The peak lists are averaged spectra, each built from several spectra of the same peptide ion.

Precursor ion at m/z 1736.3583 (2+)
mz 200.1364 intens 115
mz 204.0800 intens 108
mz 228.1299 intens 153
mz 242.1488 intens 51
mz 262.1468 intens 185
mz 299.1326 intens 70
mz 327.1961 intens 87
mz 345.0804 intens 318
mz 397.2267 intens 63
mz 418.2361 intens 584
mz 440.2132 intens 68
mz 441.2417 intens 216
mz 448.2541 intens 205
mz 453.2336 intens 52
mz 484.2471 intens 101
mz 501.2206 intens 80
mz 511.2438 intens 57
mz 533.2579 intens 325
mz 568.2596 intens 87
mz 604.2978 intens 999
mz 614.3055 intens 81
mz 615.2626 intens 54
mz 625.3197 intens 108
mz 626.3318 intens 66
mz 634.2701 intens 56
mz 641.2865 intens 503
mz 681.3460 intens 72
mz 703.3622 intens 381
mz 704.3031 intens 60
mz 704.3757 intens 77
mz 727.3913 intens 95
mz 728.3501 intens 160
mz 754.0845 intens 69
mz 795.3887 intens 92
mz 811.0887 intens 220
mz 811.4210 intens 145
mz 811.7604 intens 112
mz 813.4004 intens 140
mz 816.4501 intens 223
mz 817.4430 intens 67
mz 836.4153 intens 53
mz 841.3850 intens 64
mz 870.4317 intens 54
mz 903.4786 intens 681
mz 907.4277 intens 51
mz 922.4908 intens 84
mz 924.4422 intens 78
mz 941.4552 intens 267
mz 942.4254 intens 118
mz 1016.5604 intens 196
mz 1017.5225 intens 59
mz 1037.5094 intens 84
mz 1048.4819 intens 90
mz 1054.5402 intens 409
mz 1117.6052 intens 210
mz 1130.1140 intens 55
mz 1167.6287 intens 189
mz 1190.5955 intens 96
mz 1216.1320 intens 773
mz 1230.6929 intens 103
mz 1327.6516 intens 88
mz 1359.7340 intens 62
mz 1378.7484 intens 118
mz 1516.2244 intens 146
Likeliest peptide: NIVNPSSTGAILC(cam)GPNEMQEELTLSLVADGVSR (confident, 99%)
PTMs: carbamidomethylation on C13 | Elemental formula: C145H243N41O53S2 | Explained intensity: 61% | Bond coverage: 21 of 32
Annotation:
mz 200.1364 intens 115 [a2]
mz 204.0800 intens 108 [?]
mz 228.1299 intens 153 [b2]
mz 242.1488 intens 51 [int. GAI]
mz 262.1468 intens 185 [y2]
mz 299.1326 intens 70 [int. NPS]
mz 327.1961 intens 87 [b3]
mz 345.0804 intens 318 [?]
mz 397.2267 intens 63 [?]
mz 418.2361 intens 584 [y4]
mz 440.2132 intens 68 [?]
mz 441.2417 intens 216 [b4]
mz 448.2541 intens 205 [?]
mz 453.2336 intens 52 [?]
mz 484.2471 intens 101 [?]
mz 501.2206 intens 80 [int. PSSTGA]
mz 511.2438 intens 57 [?]
mz 533.2579 intens 325 [y5]
mz 568.2596 intens 87 [?]
mz 604.2978 intens 999 [y6]
mz 614.3055 intens 81 [?]
mz 615.2626 intens 54 [?]
mz 625.3197 intens 108 [b6]
mz 626.3318 intens 66 [b6 M+1]
mz 634.2701 intens 56 [?]
mz 641.2865 intens 503 [?]
mz 681.3460 intens 72 [?]
mz 703.3622 intens 381 [y7]
mz 704.3031 intens 60 [?]
mz 704.3757 intens 77 [y7 M+1]
mz 727.3913 intens 95 [?]
mz 728.3501 intens 160 [?]
mz 754.0845 intens 69 [?]
mz 795.3887 intens 92 [b8-H2O]
mz 811.0887 intens 220 [?]
mz 811.4210 intens 145 [?]
mz 811.7604 intens 112 [?]
mz 813.4004 intens 140 [b8]
mz 816.4501 intens 223 [y8]
mz 817.4430 intens 67 [y8 M+1]
mz 836.4153 intens 53 [?]
mz 841.3850 intens 64 [?]
mz 870.4317 intens 54 [b9]
mz 903.4786 intens 681 [y9]
mz 907.4277 intens 51 [?]
mz 922.4908 intens 84 [?]
mz 924.4422 intens 78 [b10-NH3]
mz 941.4552 intens 267 [b10]
mz 942.4254 intens 118 [?]
mz 1016.5604 intens 196 [y10]
mz 1017.5225 intens 59 [?]
mz 1037.5094 intens 84 [b11-NH3]
mz 1048.4819 intens 90 [?]
mz 1054.5402 intens 409 [b11]
mz 1117.6052 intens 210 [y11]
mz 1130.1140 intens 55 [?]
mz 1167.6287 intens 189 [b12]
mz 1190.5955 intens 96 [?]
mz 1216.1320 intens 773 [?]
mz 1230.6929 intens 103 [y12]
mz 1327.6516 intens 88 [b13]
mz 1359.7340 intens 62 [y13]
mz 1378.7484 intens 118 [?]
mz 1516.2244 intens 146 [y29++]

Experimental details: Species of origin: Zea mays. The method of fragmentation was CID.